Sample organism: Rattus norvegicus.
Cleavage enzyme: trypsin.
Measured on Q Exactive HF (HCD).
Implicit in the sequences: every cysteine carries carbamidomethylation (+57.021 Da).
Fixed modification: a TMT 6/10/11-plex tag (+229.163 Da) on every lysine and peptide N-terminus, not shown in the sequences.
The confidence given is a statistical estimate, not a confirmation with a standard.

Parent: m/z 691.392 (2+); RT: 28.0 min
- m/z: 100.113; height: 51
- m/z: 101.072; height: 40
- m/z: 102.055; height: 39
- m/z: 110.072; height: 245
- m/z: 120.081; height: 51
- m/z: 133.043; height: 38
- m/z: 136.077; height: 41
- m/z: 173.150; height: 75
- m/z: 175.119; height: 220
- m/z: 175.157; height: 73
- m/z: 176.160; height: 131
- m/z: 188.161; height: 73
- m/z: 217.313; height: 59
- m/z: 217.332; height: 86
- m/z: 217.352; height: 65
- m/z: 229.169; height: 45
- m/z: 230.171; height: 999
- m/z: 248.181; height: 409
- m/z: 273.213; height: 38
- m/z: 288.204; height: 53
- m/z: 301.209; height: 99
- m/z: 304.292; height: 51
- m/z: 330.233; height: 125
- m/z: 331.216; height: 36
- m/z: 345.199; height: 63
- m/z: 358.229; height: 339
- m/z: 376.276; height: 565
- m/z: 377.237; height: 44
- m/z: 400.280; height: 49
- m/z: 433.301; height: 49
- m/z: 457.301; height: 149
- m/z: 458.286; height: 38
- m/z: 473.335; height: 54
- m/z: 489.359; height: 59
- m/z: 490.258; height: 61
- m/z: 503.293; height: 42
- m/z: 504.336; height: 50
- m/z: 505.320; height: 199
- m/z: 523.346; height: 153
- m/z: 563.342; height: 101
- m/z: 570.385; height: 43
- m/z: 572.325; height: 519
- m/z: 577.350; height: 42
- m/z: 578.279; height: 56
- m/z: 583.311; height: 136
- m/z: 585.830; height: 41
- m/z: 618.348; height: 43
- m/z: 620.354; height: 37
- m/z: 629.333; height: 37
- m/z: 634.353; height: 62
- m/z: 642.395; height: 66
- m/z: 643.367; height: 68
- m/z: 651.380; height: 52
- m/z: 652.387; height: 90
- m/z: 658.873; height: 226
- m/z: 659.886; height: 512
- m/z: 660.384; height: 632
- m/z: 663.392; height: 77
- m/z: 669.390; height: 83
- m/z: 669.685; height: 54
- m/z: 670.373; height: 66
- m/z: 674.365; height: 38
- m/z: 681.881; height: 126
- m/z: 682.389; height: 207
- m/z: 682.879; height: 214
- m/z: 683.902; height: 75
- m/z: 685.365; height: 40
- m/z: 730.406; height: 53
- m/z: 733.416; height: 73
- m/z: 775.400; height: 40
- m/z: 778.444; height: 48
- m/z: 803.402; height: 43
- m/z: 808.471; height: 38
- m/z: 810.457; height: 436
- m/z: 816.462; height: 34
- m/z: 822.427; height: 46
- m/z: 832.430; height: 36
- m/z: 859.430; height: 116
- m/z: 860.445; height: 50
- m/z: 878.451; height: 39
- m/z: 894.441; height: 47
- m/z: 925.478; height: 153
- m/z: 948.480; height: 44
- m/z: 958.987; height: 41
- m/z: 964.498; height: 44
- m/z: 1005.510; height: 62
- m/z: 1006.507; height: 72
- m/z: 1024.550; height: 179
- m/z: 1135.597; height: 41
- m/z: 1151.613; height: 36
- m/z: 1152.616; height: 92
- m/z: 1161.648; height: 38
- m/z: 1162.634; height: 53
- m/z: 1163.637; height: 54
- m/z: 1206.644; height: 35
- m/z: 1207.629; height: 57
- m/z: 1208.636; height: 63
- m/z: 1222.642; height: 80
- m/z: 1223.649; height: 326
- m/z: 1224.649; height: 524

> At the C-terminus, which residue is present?
K, that is, lysine.

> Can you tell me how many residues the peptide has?
8 amino acid residues.

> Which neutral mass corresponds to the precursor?
1380.769 Da. Working: subtract the proton mass 1.00728 from the m/z, then multiply by 2.

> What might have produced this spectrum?
QVN(+0.98)GTEFK
Estimated probability: 0.99
Close rivals: none

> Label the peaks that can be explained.
* 101.07 = Imm-Q
* 102.06 = Imm-E
* 120.08 = Imm-F
* 230.17 = cleaved tag
* 330.23 = a1
* 358.23 = b1
* 376.28 = y1
* 457.30 = b2
* 523.35 = y2
* 572.33 = b3
* 652.39 = y3
* 682.39 = parent-H2O²⁺
* 682.88 = parent-NH3²⁺
* 810.46 = y5
* 859.43 = b6
* 925.48 = y6
* 1006.51 = b7
* 1024.55 = y7

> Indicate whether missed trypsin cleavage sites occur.
None present.

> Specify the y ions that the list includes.
y1, y2, y3, y5, y6 and y7.

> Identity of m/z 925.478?
For m/z 925.478, the assignment is y6: the last 6 residues (NGTEFK), charge 1+.

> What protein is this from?
Large ribosomal subunit protein mL62 (Mrpl58, A0A8I6GEF9), residues 84 to 91.